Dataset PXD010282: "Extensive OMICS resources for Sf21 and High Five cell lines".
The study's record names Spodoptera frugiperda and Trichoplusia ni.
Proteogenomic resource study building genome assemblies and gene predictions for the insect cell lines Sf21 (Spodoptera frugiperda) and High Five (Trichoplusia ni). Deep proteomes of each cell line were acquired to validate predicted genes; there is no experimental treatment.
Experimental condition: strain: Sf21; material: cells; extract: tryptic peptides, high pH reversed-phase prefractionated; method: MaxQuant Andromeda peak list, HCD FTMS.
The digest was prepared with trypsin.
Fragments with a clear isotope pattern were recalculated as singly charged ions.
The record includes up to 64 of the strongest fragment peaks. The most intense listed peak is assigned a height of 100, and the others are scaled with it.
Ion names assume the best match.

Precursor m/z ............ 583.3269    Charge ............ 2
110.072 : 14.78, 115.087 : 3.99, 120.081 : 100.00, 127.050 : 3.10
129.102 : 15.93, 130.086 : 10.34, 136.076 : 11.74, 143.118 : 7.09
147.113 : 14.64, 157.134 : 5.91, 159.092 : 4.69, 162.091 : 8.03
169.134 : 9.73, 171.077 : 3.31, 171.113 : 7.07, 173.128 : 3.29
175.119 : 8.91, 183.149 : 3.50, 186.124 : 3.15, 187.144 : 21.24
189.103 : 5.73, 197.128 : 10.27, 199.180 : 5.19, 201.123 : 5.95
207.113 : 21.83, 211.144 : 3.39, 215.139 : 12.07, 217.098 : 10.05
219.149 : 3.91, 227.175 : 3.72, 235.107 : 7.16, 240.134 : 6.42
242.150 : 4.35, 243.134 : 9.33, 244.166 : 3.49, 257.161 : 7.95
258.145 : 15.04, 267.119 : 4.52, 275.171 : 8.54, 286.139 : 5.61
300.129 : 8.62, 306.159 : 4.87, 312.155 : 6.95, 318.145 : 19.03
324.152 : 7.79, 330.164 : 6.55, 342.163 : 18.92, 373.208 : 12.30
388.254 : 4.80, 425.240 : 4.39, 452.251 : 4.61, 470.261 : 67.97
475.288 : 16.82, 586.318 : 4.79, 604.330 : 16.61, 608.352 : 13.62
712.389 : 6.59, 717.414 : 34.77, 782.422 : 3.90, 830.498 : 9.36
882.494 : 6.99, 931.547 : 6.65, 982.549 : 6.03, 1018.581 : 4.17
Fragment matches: 120.081 -> imm(F), 129.102 -> y(1)-18, 130.086 -> y(1)-17, 147.113 -> y(1), 173.128 -> internal SL-28, 187.144 -> internal TI-28, 197.128 -> internal TI-18, 199.180 -> internal II-28, 201.123 -> internal SL, 207.113 -> a(2), 215.139 -> internal TI, 217.098 -> b(2)-18, 227.175 -> internal II, 235.107 -> b(2), 242.150 -> internal LQ, 243.134 -> internal IE, 257.161 -> y(2)-18, 258.145 -> y(2)-17, 275.171 -> y(2), 312.155 -> internal IES-18, 318.145 -> b(3)-18, 330.164 -> internal IES, 388.254 -> y(3), 475.288 -> y(4), 586.318 -> y(5)-18, 604.330 -> y(5), 717.414 -> y(6), 830.498 -> y(7), 931.547 -> y(8), 1018.581 -> y(9)
Putative peptide: FSTIIESLQK
Conf.: secure
Modifications: none; Formula: C53H88N12O17; Monoisotopic mass: 1164.6390 Da; Intensity explained: 59%; Order taken from the database: none